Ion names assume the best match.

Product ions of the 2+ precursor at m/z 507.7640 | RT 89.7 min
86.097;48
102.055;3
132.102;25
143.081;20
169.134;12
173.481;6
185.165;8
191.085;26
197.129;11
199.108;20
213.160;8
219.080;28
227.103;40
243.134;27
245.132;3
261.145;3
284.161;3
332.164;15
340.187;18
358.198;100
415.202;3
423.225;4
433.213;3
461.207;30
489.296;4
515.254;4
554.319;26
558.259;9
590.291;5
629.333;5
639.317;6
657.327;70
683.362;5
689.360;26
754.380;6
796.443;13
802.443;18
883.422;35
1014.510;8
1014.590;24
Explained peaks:
  132.102 y1
  261.145 y2
  358.198 y3
  554.319 y5
  683.362 y6
  796.443 y7
  219.080 b2
  332.164 b3
  461.207 b4
  558.259 b5
  657.327 b6
  754.380 b7
  883.422 b8
  243.134 y2-H2O
  340.187 y3-H2O
  639.317 b6-H2O
  191.085 a2
  433.213 a4
  629.333 a6
  169.134 PV-CO internal
  197.129 PV internal
  199.108 EP-CO internal
  227.103 EP internal
  245.132 ML internal
  423.225 EPVP internal
  86.097 Imm-L/I
  102.055 Imm-E
Call: SMLEPVPEL
Match probability: 0.99
Not ruled out: none in contention
Chemical formula: C45H75N9O15S | Calculated monoisotopic mass: 1013.5103 Da | Error: +3.1 ppm | Share of listed intensity explained: 81% | Bonds covered: 7 of 8 | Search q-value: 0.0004 | Protein: Ubiquitin conjugation factor E4 B (UBE4B, O95155) | Observed mass: 1013.513 Da

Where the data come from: The sample derives from Homo sapiens. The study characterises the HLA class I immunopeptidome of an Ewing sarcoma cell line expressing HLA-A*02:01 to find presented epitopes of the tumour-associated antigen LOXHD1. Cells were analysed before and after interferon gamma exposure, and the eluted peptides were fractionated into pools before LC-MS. Experimental condition: run type: fraction series; strain: SK-N-MC expressing HLA-A*02:01; material: cells; health: Ewing sarcoma; treatment: untreated; extract: HLA class I peptides (bb7.2 immunoprecipitation); fraction: 6. Which protease was used? None; the peptides were measured undigested. For these measurements the instrument was Orbitrap Fusion.